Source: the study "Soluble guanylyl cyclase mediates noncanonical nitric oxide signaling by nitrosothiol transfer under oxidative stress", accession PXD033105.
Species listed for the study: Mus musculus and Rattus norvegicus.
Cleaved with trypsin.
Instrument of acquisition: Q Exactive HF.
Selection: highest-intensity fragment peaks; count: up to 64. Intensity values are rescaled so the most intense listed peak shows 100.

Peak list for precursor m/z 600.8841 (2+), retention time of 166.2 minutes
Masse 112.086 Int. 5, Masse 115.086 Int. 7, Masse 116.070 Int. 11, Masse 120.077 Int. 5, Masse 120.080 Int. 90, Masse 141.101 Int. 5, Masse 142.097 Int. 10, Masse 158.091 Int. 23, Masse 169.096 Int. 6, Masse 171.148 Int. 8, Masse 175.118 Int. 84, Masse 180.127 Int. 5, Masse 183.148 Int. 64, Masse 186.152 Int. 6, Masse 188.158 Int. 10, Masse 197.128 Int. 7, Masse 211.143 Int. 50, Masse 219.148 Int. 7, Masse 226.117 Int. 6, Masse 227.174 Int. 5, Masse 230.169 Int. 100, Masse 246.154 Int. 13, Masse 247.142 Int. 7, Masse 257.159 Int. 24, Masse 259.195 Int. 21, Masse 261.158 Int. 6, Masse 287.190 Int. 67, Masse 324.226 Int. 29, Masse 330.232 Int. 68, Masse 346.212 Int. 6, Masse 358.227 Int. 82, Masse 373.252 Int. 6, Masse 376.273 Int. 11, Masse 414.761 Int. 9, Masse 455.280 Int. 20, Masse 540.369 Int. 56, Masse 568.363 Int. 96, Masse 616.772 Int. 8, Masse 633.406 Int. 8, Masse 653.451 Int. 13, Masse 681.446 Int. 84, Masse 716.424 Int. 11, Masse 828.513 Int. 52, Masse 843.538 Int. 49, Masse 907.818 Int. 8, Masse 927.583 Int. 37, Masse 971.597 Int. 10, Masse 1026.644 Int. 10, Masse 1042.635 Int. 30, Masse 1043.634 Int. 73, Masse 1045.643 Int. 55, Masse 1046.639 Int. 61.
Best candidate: [+229.1629]-GAPLLFVVR - 99%
Theoretical neutral mass: 1199.7593 Da
Mass error: -4.7 ppm
Matched intensity: 76%
Bonds covered: 8 of 8
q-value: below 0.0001
Residues the ladder does not order: none
Ions assigned:
Masse 112.086 Int. 5 Imm-R-NH3, Masse 115.086 Int. 7 n/a, Masse 116.070 Int. 11 n/a, Masse 120.077 Int. 5 n/a, Masse 120.080 Int. 90 Imm-F, Masse 141.101 Int. 5 AP-CO internal, Masse 142.097 Int. 10 n/a, Masse 158.091 Int. 23 y1-NH3, Masse 169.096 Int. 6 AP internal, Masse 171.148 Int. 8 n/a, Masse 175.118 Int. 84 y1, Masse 180.127 Int. 5 n/a, Masse 183.148 Int. 64 PL-CO internal, Masse 186.152 Int. 6 n/a, Masse 188.158 Int. 10 n/a, Masse 197.128 Int. 7 n/a, Masse 211.143 Int. 50 PL internal, Masse 219.148 Int. 7 FV-CO internal, Masse 226.117 Int. 6 n/a, Masse 227.174 Int. 5 LL internal, Masse 230.169 Int. 100 intact tag, Masse 246.154 Int. 13 n/a, Masse 247.142 Int. 7 FV internal, Masse 257.159 Int. 24 y2-NH3, Masse 259.195 Int. 21 a1, Masse 261.158 Int. 6 LF internal, Masse 287.190 Int. 67 b1, Masse 324.226 Int. 29 PLL internal, Masse 330.232 Int. 68 a2, Masse 346.212 Int. 6 FVV internal, Masse 358.227 Int. 82 b2, Masse 373.252 Int. 6 y3, Masse 376.273 Int. 11 n/a, Masse 414.761 Int. 9 n/a, Masse 455.280 Int. 20 b3, Masse 540.369 Int. 56 a4, Masse 568.363 Int. 96 b4, Masse 616.772 Int. 8 n/a, Masse 633.406 Int. 8 y5, Masse 653.451 Int. 13 a5, Masse 681.446 Int. 84 b5, Masse 716.424 Int. 11 n/a, Masse 828.513 Int. 52 b6, Masse 843.538 Int. 49 y7, Masse 907.818 Int. 8 n/a, Masse 927.583 Int. 37 b7, Masse 971.597 Int. 10 n/a, Masse 1026.644 Int. 10 b8, Masse 1042.635 Int. 30 n/a, Masse 1043.634 Int. 73 n/a, Masse 1045.643 Int. 55 n/a, Masse 1046.639 Int. 61 n/a.